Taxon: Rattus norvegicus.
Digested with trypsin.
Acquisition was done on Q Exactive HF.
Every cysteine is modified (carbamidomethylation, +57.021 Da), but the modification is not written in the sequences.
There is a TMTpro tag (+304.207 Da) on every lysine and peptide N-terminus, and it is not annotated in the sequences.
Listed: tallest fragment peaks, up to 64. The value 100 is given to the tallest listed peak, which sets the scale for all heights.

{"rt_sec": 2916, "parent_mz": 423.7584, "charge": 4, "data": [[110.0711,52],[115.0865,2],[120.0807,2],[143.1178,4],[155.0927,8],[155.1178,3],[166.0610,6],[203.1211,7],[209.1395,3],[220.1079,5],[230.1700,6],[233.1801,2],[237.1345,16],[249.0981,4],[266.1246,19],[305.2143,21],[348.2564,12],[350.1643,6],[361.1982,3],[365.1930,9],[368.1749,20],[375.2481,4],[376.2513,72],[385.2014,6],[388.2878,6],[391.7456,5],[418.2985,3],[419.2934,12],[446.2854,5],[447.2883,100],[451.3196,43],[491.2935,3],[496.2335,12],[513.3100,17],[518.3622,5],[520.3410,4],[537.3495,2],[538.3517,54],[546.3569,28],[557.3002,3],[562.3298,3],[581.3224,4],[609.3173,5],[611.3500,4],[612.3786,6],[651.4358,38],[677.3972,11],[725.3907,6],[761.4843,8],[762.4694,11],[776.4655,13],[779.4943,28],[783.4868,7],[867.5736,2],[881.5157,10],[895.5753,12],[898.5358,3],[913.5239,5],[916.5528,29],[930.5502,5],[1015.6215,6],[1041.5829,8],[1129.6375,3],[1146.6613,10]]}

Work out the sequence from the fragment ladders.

Precursor (4+) at m/z 423.7584: neutral mass 1691.004 Da.

Here is the y series, read from the C-terminus and starting from water plus a proton (19.018):
y1 451.3196: +432.3018 = K(+304.21)
y2 538.3517: +87.0321 = S
y3 651.4358: +113.0841 = L/I
y4 779.4943: +128.0585 = Q
y5 916.5528: +137.0585 = H
y6 1015.6215: +99.0687 = V
y7 1146.6613: +131.0398 = M
Last y ion to MH+: 545.35 = a gap that could be L/I + Q, after taking off the terminal +304.21

Here is the b series, read from the N-terminus and starting from a proton (1.007):
b1 376.2513: +375.2440 = A with the terminal +304.21
b2 447.2883: +71.0370 = A
b3 546.3569: +99.0686 = V
b4 677.3972: +131.0403 = M
b5 776.4655: +99.0683 = V
b6 913.5239: +137.0584 = H
b7 1041.5829: +128.0590 = Q
End of the b ladder to MH+ - H2O: 632.42 = a stretch of undetermined residues

This spectrum was matched to AAVMVHQLSK, which has a computed mass of 1691.005 Da. Caveat: nothing in these steps tells L from I.

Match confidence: high, 99%
Fragment annotation:
ion	m/z
y1	451.3196
y2	538.3517
y3	651.4358
y4	779.4943
y5	916.5528
y6	1015.6215
y7	1146.6613
b1	376.2513
b2	447.2883
b3	546.3569
b4	677.3972
b5	776.4655
b6	913.5239
b7	1041.5829
y2-H2O	520.3410
y4-H2O	761.4843
y4-NH3	762.4694
y5-H2O	898.5358
y7-NH3	1129.6375
a1	348.2564
a2	419.2934
a3	518.3622
internal VH-CO	209.1395
internal VH	237.1345
internal HQ	266.1246
internal VHQ	365.1930
internal MVH	368.1749
internal MVHQ	496.2335
imm(H)	110.0711
cleaved tag	305.2143